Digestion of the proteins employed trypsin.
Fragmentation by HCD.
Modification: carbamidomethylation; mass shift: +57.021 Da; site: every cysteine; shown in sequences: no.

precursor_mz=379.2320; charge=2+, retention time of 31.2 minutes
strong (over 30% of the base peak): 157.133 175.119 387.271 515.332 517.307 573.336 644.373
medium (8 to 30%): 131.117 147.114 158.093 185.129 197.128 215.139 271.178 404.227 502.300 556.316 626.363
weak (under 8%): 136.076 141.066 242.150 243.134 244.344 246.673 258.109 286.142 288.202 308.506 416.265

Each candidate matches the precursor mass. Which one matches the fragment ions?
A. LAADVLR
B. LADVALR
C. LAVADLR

A
Tally of matched b and y ions: 7 for A, 5 for B and 5 for C.

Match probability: 0.99
Marked peaks: {"175.119": "y1", "288.202": "y2", "387.271": "y3", "502.300": "y4", "573.336": "y5", "644.373": "y6", "185.129": "b2", "158.093": "y1-17", "271.178": "y2-17", "556.316": "y5-17", "626.363": "y6-18", "157.133": "a2", "258.109": "int AAD", "286.142": "int ADV"}